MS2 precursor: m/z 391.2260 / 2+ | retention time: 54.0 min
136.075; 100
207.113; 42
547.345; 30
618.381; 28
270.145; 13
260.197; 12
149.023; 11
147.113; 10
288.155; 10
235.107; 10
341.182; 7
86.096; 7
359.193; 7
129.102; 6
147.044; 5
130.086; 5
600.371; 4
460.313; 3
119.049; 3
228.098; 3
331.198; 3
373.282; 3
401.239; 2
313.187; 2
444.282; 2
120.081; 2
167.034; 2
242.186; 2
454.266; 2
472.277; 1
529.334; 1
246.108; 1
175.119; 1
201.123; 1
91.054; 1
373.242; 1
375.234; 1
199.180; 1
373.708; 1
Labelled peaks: 147.113 [y1+ +K] | 260.197 [y2+ +L] | 373.282 [y3+ +L] | 460.313 [y4+ +S] | 547.345 [y5+ +S] | 235.107 [b2+ +AY] | 129.102 [y1-H2O+] | 130.086 [y1-NH3+] | 242.186 [y2-H2O+] | 529.334 [y5-H2O+] | 207.113 [a2+] | 201.123 [int. SL] | 270.145 [int. SSL-H2O] | 288.155 [int. SSL] | 401.239 [int. SSLL] | 86.096 [Imm-L/I] | 136.075 [Imm-Y]
Proposed sequence: AYSSLLK
Probability: 0.80
Not ruled out: YASSLLK - 0.20
Measured neutral mass: 780.437 Da

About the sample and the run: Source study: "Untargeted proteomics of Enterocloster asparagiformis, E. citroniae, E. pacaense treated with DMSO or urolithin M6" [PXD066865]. Sample conditions: material: cell lysate; treatment: vehicle (DMSO); time: 4 h. Proteolysis: trypsin. Instrument | Orbitrap Fusion.